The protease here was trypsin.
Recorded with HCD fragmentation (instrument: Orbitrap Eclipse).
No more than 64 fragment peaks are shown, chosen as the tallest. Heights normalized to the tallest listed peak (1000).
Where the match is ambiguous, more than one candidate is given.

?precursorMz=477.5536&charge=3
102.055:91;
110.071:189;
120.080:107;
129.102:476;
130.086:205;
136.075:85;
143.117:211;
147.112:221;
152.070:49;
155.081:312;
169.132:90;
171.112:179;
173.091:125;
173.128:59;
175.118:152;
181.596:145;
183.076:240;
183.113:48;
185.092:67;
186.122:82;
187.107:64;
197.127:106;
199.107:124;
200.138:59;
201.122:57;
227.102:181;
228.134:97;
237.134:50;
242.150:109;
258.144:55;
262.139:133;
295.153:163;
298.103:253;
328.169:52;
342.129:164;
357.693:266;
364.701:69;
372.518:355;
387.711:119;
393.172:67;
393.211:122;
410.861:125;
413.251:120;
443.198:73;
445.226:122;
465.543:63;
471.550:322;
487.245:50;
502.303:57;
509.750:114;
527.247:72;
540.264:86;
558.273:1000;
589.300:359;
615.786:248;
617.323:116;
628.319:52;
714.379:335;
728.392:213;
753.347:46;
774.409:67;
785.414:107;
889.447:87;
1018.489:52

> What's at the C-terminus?
Lysine (K).

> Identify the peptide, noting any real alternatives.
EADPEDGKPVMDK
Posterior probability: 0.99
Could also be: none

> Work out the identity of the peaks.
| m/z | ion |
|---|---|
| 102.06 | a1 |
| 129.10 | y1-H2O |
| 130.09 | y1-NH3 |
| 147.11 | y1 |
| 169.13 | PV-CO internal |
| 173.09 | a2 |
| 183.08 | b2-H2O |
| 186.12 | GK internal |
| 197.13 | PV internal |
| 199.11 | PE-CO internal |
| 227.10 | PE internal |
| 262.14 | y2 |
| 295.15 | y5^2 |
| 298.10 | b3-H2O |
| 328.17 | PVM internal |
| 342.13 | DPE internal |
| 372.52 | y10^3 |
| 387.71 | y7^2 |
| 410.86 | y11^3 |
| 443.20 | PVMD internal |
| 445.23 | y8^2 |
| 471.55 | precursor-H2O^3 |
| 509.75 | y9^2 |
| 527.25 | PEDGK internal |
| 558.27 | y10^2 |
| 589.30 | y5 |
| 615.79 | y11^2 |
| 774.41 | y7 |
| 889.45 | y8 |
| 1018.49 | y9 |